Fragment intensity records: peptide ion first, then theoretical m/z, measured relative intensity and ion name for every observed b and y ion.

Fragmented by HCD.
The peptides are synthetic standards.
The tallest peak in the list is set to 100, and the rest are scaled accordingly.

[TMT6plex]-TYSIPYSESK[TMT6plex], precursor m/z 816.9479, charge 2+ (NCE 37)
(1302.678, 4.00) <y9>
(1170.588, 3.00) <b8>
(1139.615, 7.00) <y8>
(1052.583, 6.00) <y7>
(1041.545, 2.00) <b7>
(954.513, 3.00) <b6>
(939.498, 95.02) <y6>
(842.446, 9.00) <y5>
(694.397, 32.01) <b4>
(679.382, 22.00) <y4>
(592.350, 11.00) <y3>
(581.313, 100.00) <b3>
(494.281, 32.01) <b2>
(463.308, 30.00) <y2>
(376.276, 20.00) <y1>
(331.218, 33.01) <b1>

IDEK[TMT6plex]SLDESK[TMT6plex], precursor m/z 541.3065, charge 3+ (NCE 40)
(1030.562, 2.00) <b7>
(907.493, 11.00) <y6>
(820.461, 11.00) <y5>
(802.451, 25.00) <b5>
(754.914, 15.00) <y9^2>
(715.419, 10.00) <b4>
(707.377, 100.00) <y4>
(697.401, 10.00) <y8^2>
(632.879, 9.00) <y7^2>
(592.350, 54.98) <y3>
(463.308, 64.99) <y2>
(376.276, 48.00) <y1>
(358.213, 3.00) <b4^2>
(358.161, 3.00) <b3>
(232.158, 1.00) <y2^2>
(229.118, 25.00) <b2>

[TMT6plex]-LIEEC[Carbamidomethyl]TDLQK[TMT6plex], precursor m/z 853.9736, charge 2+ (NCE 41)
(1364.693, 3.00) <y9>
(1331.671, 2.00) <b9>
(1251.609, 4.00) <y8>
(1203.613, 4.00) <b8>
(1122.566, 4.00) <y7>
(1090.529, 32.01) <b7>
(993.524, 6.00) <y6>
(975.502, 4.00) <b6>
(874.454, 8.00) <b5>
(833.493, 6.00) <y5>
(732.445, 9.00) <y4>
(714.424, 22.00) <b4>
(617.418, 34.01) <y3>
(585.381, 37.01) <b3>
(504.334, 22.00) <y2>
(456.338, 38.99) <b2>
(376.276, 43.99) <y1>
(343.254, 100.00) <b1>

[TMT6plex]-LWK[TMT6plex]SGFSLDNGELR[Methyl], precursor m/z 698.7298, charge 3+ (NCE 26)
(953.527, 16.00) <b13^2>
(917.469, 6.00) <y8>
(896.985, 100.00) <b12^2>
(876.468, 18.01) <y13^2>
(803.953, 5.00) <b10^2>
(783.428, 6.00) <y12^2>
(746.932, 73.00) <b9^2>
(717.353, 5.00) <y6>
(689.418, 20.00) <b8^2>
(632.876, 12.00) <b7^2>
(602.326, 42.99) <y5>
(589.360, 21.00) <b6^2>
(529.334, 5.00) <b2>
(515.826, 11.00) <b5^2>
(487.315, 9.00) <b4^2>
(443.799, 6.00) <b3^2>
(343.254, 15.00) <b1>
(302.219, 93.99) <y2>
(189.135, 18.01) <y1>

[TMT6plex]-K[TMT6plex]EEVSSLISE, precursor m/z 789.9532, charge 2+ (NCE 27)
(1344.814, 2.00) <b8>
(1231.730, 4.00) <b7>
(1118.646, 2.00) <b6>
(1031.614, 1.00) <b5>
(944.582, 2.00) <b4>
(845.513, 1.00) <b3>
(716.427, 32.01) <b9^2>
(672.911, 100.00) <b8^2>
(616.369, 95.02) <b7^2>
(559.827, 29.00) <b6^2>
(516.310, 5.00) <b5^2>
(348.177, 3.00) <y3>
(235.092, 9.00) <y2>
(148.060, 1.00) <y1>

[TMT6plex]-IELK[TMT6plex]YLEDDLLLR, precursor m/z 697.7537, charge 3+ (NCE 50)
(1462.856, 1.00) <b8>
(1149.615, 5.00) <y9>
(986.552, 4.00) <y8>
(942.639, 1.00) <b4>
(873.468, 4.00) <y7>
(789.445, 11.00) <b9^2>
(744.425, 8.00) <y6>
(731.932, 9.00) <b8^2>
(674.418, 4.00) <b7^2>
(629.398, 29.00) <y5>
(609.897, 5.00) <b6^2>
(585.381, 21.00) <b3>
(553.355, 15.00) <b5^2>
(514.371, 60.99) <y4>
(472.297, 60.99) <b2>
(471.823, 25.00) <b4^2>
(401.287, 9.00) <y3>
(343.254, 30.00) <b1>
(288.203, 13.00) <y2>
(175.119, 100.00) <y1>

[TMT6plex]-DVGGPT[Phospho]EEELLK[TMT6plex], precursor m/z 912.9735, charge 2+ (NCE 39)
(989.572, 12.00) <y6>
(860.529, 18.01) <y5>
(731.486, 13.00) <y4>
(602.444, 22.00) <y3>
(558.308, 41.99) <b4>
(501.287, 34.01) <b3>
(489.360, 37.01) <y2>
(444.266, 30.00) <b2>
(376.276, 100.00) <y1>
(345.197, 96.00) <b1>

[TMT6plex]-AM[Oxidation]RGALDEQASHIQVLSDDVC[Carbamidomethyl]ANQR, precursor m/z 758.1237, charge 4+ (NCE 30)
(1404.654, 21.88) <y12>
(1276.595, 34.38) <y11>
(1177.527, 75.00) <y10>
(1064.443, 100.00) <y9>
(977.411, 31.25) <y8>
(877.446, 6.25) <b14^2>
(862.384, 25.00) <y7>
(813.417, 15.62) <b13^2>
(761.713, 9.38) <b19^3>
(756.875, 40.62) <b12^2>
(747.357, 28.12) <y6>
(732.402, 6.25) <b5>
(723.370, 6.25) <b18^3>
(688.346, 40.62) <b11^2>
(685.028, 3.12) <b17^3>
(656.017, 15.62) <b16^3>
(648.288, 31.25) <y5>
(644.829, 12.50) <b10^2>
(618.323, 50.00) <b15^3>
(585.300, 96.88) <b14^3>
(545.282, 3.12) <b8^2>
(542.614, 25.00) <b13^3>
(504.919, 50.00) <b12^3>
(488.258, 12.50) <y4>
(480.760, 15.62) <b7^2>
(417.220, 6.25) <y3>
(303.178, 3.12) <y2>
(175.119, 9.38) <y1>

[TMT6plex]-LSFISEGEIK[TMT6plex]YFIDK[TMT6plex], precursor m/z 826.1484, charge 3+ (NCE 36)
(1205.661, 10.00) <b9>
(1092.578, 30.00) <b8>
(1067.595, 60.01) <y14^2>
(1051.085, 70.02) <b14^2>
(1024.079, 20.00) <y13^2>
(993.571, 10.00) <b13^2>
(963.535, 10.00) <b7>
(950.545, 20.00) <y12^2>
(937.029, 20.00) <b12^2>
(914.518, 50.00) <y5>
(906.513, 20.00) <b6>
(894.003, 30.00) <y11^2>
(863.495, 20.00) <b11^2>
(850.487, 10.00) <y10^2>
(785.966, 30.00) <y9^2>
(781.963, 39.99) <b10^2>
(777.471, 10.00) <b5>
(751.455, 39.99) <y4>
(692.934, 20.00) <y7^2>
(690.439, 20.00) <b4>
(636.392, 30.00) <y6^2>
(604.387, 20.00) <y3>
(577.355, 30.00) <b3>
(491.303, 20.00) <y2>
(430.286, 20.00) <b2>
(376.276, 100.00) <y1>
(343.254, 39.99) <b1>

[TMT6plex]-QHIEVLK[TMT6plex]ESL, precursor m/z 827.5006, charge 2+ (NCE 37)
(1296.772, 30.00) <y9>
(1159.714, 38.99) <y8>
(1046.630, 49.00) <y7>
(949.567, 27.00) <b6>
(917.587, 26.00) <y6>
(836.483, 32.01) <b5>
(818.518, 43.99) <y5>
(761.953, 17.00) <b9^2>
(737.414, 60.01) <b4>
(718.437, 38.99) <b8^2>
(705.434, 33.01) <y4>
(653.916, 32.01) <b7^2>
(648.890, 27.00) <y9^2>
(608.372, 41.99) <b3>
(495.288, 75.00) <b2>
(358.229, 100.00) <b1>
(110.071, 10.00) <H immonium>

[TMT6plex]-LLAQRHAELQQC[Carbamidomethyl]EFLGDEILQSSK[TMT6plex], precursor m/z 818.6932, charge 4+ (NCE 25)
(1297.684, 16.13) <b20^2>
(1241.141, 29.03) <b19^2>
(1205.657, 3.23) <y9>
(1184.599, 38.72) <b18^2>
(1120.078, 9.68) <b17^2>
(1062.565, 6.45) <b16^2>
(1034.054, 16.13) <b15^2>
(977.512, 22.58) <b14^2>
(937.155, 12.90) <b22^3>
(908.144, 19.36) <b21^3>
(903.978, 9.68) <b13^2>
(865.458, 19.36) <b20^3>
(839.456, 3.23) <b12^2>
(827.763, 54.83) <b19^3>
(791.482, 32.25) <y5>
(790.069, 100.00) <b18^3>
(759.441, 3.23) <b11^2>
(747.055, 22.58) <b17^3>
(695.412, 3.23) <b10^2>
(689.705, 12.90) <b15^3>
(678.398, 58.06) <y4>
(652.010, 9.68) <b14^3>
(602.988, 6.45) <b13^3>
(550.340, 64.50) <y3>
(463.308, 38.72) <y2>
(396.245, 9.68) <y5^2>
(376.276, 19.36) <y1>
(339.703, 6.45) <y4^2>